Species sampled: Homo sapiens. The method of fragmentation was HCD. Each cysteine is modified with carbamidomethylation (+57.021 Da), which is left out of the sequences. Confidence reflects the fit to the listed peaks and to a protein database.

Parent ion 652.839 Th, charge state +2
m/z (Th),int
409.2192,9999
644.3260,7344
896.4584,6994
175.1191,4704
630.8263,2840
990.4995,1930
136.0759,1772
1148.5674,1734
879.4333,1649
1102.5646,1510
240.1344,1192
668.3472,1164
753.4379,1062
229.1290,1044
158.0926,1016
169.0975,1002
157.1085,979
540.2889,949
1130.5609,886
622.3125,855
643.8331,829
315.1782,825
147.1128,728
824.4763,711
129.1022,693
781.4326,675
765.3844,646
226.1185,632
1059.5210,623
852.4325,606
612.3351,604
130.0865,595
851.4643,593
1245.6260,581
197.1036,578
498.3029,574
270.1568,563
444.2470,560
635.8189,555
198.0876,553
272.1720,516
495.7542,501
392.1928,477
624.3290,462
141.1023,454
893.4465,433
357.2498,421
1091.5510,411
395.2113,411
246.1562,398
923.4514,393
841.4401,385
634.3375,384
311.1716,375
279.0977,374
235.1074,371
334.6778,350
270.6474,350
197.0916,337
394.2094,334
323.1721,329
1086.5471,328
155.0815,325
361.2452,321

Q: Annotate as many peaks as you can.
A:
  175.1191 y1 +R
  246.1562 y2 +A
  409.2192 y3 +Y
  765.3844 y6 +QID
  893.4465 y7 +Q
  990.4995 y8 +P
  495.7542 y8²⁺
  1091.5510 y9 +T
  1148.5674 y10 +G
  315.1782 b3 +RGT
  540.2889 b5 +PQ
  270.6474 b5²⁺
  668.3472 b6 +Q
  334.6778 b6²⁺
  781.4326 b7 +I
  896.4584 b8 +D
  1059.5210 b9 +Y
  1130.5609 b10 +A
  157.1085 y1-H2O
  158.0926 y1-NH3
  229.1290 y2-NH3
  392.1928 y3-NH3
  197.1036 b2-NH3
  879.4333 b8-NH3
  753.4379 a7
  1102.5646 a10
  643.8331 p-H2O²⁺
  644.3260 p-NH3²⁺
  226.1185 internal PQ
  235.1074 internal YA
  279.0977 internal DY
  136.0759 imm Y

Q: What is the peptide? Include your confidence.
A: RGTPQQIDYAR
P(correct): 0.99
Alternatives: none found

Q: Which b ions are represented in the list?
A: b3, b5, b6, b7, b8, b9 and b10.